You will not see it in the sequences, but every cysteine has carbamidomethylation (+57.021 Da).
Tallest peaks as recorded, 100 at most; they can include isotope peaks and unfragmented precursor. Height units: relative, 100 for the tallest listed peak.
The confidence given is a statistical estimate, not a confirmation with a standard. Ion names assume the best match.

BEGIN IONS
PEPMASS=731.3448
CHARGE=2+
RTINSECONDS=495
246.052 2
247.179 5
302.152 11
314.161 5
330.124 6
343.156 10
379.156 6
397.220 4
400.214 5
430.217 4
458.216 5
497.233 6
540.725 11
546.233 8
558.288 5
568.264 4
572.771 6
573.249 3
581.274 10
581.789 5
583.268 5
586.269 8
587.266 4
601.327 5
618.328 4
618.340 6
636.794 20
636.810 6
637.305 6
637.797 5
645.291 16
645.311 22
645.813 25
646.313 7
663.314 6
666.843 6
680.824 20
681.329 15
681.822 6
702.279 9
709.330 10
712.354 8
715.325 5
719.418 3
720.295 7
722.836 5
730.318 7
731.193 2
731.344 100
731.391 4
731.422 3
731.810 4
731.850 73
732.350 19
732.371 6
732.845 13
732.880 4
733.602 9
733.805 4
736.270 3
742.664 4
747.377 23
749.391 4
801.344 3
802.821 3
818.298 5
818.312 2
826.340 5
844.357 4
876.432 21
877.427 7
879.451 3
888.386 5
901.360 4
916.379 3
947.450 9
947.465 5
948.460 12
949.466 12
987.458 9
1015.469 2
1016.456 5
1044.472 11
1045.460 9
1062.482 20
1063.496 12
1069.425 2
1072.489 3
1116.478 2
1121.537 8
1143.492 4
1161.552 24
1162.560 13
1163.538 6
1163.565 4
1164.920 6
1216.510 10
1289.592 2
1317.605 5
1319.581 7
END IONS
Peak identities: 618.340 y5+; 747.377 y6+; 876.432 y7+; 947.465 y8+; 1062.482 y9+; 1161.552 y10+; 581.274 y10++; 1289.592 y11+; 645.311 y11++; 680.824 y12++; 400.214 b4+; 586.269 b6+; 715.325 b7+; 844.357 b8+; 1216.510 b11+; 601.327 y5-NH3+; 1044.472 y9-H2O+; 1045.460 y9-NH3+; 572.771 y10-NH3++; 636.794 y11-NH3++; 497.233 b5-H2O+; 568.264 b6-H2O+; 826.340 b8-H2O+; 722.836 precursor-NH3++; 330.124 int. AEE; 343.156 int. QVD; 645.813 y11++ isotope; 646.313 y11++ 2nd isotope; 681.329 y12++ isotope; 877.427 y7+ isotope; 1162.560 y10+ isotope; 1163.565 y10+ 2nd isotope
Likeliest peptide: TAQVDAEEKEDVK, very high, 99%
Mods: none; Molecular formula: C60H100N16O26; Calculated mass: 1460.6995 Da; Intensity explained: 38%; Backbone bonds with an ion: 9 of 12; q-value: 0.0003; Observed mass: 1460.675 Da; Stretches of unproven order: K9-D11, V12-K13

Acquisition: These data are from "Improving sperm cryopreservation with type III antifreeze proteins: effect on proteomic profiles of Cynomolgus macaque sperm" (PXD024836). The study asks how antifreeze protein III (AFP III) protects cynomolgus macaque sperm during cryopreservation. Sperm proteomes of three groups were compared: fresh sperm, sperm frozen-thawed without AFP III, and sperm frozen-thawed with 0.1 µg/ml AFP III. Conditions of this sample: organism: Macaca fascicularis; material: sperm. Digestion of the proteins employed trypsin. Data acquired on timsTOF Pro.